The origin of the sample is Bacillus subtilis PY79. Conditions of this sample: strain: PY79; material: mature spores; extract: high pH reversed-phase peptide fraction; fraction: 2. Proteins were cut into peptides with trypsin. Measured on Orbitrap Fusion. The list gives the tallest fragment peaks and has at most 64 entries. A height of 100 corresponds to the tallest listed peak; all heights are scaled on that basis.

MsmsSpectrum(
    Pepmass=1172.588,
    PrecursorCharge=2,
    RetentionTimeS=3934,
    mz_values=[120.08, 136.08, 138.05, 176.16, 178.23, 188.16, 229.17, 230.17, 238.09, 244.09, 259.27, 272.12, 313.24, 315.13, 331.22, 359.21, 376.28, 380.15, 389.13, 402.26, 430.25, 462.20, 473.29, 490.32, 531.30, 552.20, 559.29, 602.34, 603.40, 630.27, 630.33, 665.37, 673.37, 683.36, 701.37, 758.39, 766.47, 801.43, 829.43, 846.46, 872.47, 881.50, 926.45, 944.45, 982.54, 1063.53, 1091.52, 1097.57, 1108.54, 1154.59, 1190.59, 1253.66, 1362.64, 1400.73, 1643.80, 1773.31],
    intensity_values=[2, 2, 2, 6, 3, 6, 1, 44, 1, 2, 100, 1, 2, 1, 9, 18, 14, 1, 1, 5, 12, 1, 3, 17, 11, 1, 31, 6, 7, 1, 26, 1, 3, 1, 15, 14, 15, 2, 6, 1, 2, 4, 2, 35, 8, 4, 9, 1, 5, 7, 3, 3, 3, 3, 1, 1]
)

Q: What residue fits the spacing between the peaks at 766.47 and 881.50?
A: For a gap of 115.03, the match is aspartate (D), with residue mass 115.03.

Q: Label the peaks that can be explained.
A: 120.08 [imm(F)], 136.08 [imm(Y)], 230.17 [intact tag], 244.09 [internal GAD], 272.12 [internal AEA], 315.13 [internal AGAD], 331.22 [a1], 359.21 [b1], 376.28 [y1], 380.15 [internal TDY], 389.13 [internal GDTD], 402.26 [a2], 430.25 [b2], 473.29 [y2-NH3], 490.32 [y2], 531.30 [a3], 559.29 [b3], 602.34 [a4], 603.40 [y3], 630.33 [b4], 673.37 [a5], 683.36 [b5-H2O], 701.37 [b5], 758.39 [b6], 766.47 [y4], 801.43 [a7], 829.43 [b7], 881.50 [y5], 926.45 [b8-H2O], 944.45 [b8], 982.54 [y6], 1063.53 [a9], 1091.52 [b9], 1097.57 [y7], 1154.59 [y8], 1190.59 [b10], 1253.66 [y9], 1362.64 [b12], 1400.73 [y10]

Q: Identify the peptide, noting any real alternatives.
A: (+229.16)-EAEAAGADFVGDTDYINK(+229.16), probability 99%

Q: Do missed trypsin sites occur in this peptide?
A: No.

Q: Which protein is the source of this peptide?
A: Large ribosomal subunit protein uL1 (rplA, Q06797), residues 86 to 103.

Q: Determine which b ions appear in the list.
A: b1, b2, b3, b4, b5, b6, b7, b8, b9, b10 and b12.